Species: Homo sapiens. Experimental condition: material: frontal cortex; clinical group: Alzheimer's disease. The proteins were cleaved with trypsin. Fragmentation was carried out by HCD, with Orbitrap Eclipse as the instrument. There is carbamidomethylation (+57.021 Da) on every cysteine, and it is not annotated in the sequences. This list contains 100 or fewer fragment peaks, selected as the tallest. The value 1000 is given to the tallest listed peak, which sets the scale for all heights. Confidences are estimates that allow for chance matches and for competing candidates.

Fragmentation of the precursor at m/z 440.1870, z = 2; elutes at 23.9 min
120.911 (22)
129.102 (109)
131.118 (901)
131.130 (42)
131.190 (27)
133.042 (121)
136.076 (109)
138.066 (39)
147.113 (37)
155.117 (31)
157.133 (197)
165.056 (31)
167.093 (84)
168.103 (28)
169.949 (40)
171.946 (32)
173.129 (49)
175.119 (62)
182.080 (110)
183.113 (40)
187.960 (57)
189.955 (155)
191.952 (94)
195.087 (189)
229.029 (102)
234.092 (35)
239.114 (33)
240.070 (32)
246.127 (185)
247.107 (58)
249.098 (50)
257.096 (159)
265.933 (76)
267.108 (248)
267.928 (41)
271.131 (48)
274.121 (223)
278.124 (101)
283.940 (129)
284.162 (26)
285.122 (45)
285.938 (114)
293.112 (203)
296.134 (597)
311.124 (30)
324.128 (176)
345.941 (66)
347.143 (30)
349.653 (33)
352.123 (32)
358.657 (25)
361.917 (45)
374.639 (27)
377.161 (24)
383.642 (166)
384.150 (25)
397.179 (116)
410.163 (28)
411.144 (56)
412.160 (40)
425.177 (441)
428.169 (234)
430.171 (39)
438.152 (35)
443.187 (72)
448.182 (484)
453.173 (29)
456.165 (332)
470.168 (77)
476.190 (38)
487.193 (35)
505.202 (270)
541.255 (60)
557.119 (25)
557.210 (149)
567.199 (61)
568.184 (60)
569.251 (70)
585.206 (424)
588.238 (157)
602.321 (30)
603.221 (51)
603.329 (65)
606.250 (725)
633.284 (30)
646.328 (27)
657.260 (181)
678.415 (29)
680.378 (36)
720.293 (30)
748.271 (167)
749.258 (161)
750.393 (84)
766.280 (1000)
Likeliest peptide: LCTGHEY
Assignment confidence: 99%
Alternative assignments: none
Precursor mass error: +0.2 ppm | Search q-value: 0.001 | Species: Homo sapiens | Observed mass: 878.359 Da | Residues the ladder does not order: none
Peak identities:
- imm. C(cam), 133.04
- imm. Y, 136.08
- y1, 182.08
- a2, 246.13
- b2, 274.12
- internal-TGH-18, 278.12
- y2-18, 293.11
- internal-TGH, 296.13
- y2, 311.12
- internal-GHE, 324.13
- b6^2, 349.65
- y6-18^2, 374.64
- y6^2, 383.64
- internal-TGHE, 425.18
- y3-18, 430.17
- y3, 448.18
- internal-CTGH, 456.17
- y4-18, 487.19
- y4, 505.20
- a5, 541.26
- b5, 569.25
- y5-18, 588.24
- y5, 606.25
- y6-18, 748.27
- y6, 766.28